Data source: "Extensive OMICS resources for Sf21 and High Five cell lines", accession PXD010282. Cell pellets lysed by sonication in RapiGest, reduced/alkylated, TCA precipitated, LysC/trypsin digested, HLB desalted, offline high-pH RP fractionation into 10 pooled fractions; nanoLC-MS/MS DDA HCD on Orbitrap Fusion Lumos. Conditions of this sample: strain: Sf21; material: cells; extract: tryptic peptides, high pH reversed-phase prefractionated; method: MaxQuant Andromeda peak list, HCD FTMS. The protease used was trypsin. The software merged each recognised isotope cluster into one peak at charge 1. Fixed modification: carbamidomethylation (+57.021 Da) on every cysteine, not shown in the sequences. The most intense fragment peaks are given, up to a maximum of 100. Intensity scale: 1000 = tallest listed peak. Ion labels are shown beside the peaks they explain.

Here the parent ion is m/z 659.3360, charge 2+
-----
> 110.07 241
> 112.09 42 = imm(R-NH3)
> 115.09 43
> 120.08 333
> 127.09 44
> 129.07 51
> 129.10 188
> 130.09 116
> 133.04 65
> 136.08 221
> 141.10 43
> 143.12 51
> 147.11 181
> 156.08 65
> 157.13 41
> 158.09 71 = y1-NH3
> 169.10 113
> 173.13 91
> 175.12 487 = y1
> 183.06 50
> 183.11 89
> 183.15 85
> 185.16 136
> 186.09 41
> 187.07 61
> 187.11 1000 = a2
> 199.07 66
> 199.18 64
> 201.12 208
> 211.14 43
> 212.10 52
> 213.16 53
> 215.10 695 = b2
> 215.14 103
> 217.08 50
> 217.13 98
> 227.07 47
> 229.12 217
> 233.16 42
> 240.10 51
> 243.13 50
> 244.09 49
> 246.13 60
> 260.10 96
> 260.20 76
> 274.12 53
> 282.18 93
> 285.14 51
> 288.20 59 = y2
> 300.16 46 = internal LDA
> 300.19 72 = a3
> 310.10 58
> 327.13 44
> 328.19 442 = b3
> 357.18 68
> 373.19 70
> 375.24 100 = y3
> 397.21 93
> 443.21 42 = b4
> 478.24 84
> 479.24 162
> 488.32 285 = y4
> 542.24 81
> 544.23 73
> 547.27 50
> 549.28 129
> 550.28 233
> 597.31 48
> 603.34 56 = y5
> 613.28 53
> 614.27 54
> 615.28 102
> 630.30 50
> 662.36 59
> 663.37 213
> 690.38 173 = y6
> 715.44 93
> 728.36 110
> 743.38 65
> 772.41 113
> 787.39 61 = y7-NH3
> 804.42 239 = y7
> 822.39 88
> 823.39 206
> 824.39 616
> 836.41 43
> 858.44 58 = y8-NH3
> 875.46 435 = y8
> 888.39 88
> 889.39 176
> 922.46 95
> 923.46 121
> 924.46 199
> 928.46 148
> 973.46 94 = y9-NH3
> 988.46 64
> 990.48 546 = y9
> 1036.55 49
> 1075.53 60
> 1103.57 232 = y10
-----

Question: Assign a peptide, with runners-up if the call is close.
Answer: DVLDANSDLSIR
Certainty: 99%
Other possibilities: none

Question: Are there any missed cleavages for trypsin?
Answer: There are none.